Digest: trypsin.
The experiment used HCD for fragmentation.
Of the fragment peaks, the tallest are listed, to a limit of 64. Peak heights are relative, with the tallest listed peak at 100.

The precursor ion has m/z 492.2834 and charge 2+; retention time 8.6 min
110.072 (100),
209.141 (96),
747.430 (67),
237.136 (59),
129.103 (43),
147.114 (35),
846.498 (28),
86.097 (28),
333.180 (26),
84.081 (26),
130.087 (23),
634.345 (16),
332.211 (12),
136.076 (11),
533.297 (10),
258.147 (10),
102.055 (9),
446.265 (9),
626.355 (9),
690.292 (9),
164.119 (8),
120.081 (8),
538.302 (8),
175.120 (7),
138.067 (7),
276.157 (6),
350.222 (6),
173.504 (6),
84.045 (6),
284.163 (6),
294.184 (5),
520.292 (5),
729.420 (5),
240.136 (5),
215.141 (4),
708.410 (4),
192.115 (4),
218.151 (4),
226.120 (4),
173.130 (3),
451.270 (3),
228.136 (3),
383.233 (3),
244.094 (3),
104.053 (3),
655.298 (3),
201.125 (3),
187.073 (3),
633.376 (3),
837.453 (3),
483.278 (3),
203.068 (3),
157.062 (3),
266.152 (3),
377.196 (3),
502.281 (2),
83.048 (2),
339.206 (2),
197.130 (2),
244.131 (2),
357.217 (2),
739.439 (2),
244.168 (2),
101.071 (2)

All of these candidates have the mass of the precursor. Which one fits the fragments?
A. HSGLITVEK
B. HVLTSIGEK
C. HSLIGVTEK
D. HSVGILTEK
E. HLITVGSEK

B
Ion types: b and y; matched: 5 for A, 14 for B, 8 for C, 6 for D and 5 for E.

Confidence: 99%
Ion assignments: imm. E-H2O at 84.045, imm. K-NH3 at 84.081, imm. L/I at 86.097, imm. E at 102.055, imm. H at 110.072, y1-H2O at 129.103, y1-NH3 at 130.087, y1 at 147.114, SI-CO internal at 173.130, GE internal at 187.073, LT-H2O internal at 197.130, SI internal at 201.125, a2 at 209.141, LT internal at 215.141, b2 at 237.136, y2-H2O at 258.147, y2 at 276.157, b3-H2O at 332.211, y3 at 333.180, b3 at 350.222, y4 at 446.265, b4 at 451.270, parent-H2O++ at 483.278, b5-H2O at 520.292, y5 at 533.297, b5 at 538.302, b6-H2O at 633.376, y6 at 634.345, b7 at 708.410, y7-H2O at 729.420, y7 at 747.430, b8 at 837.453, y8 at 846.498